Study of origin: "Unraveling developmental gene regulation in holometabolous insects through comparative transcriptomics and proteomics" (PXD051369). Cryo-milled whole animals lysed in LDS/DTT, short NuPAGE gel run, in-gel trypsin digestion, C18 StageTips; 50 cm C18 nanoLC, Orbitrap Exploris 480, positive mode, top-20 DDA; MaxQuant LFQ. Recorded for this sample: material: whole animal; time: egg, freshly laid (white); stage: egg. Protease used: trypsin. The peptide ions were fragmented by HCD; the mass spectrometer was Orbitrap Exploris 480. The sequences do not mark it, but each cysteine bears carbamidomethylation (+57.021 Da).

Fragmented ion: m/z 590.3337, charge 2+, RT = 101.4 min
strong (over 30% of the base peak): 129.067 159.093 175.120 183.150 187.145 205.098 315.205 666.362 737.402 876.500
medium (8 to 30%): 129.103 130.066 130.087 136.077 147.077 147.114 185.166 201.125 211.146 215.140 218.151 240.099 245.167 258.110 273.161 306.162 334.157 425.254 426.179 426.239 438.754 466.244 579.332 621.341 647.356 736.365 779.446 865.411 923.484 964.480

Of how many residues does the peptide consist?
Its length is 11 residues.

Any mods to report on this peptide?
No reportable modification.

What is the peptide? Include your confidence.
FGVPLSLYGAR (99%)

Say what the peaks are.
175.120 -> y1+ | 466.244 -> y4+ | 579.332 -> y5+ | 666.362 -> y6+ | 779.446 -> y7+ | 876.500 -> y8+ | 438.754 -> y8++ | 205.098 -> b2+ | 136.077 -> imm. Y
Further peaks fit a co-eluting peptide: TLVEDLFADR (2+), giving 215.140 -> b2+ | 621.341 -> y5+ | 736.365 -> y6+ | 865.411 -> y7+ | 964.480 -> y8+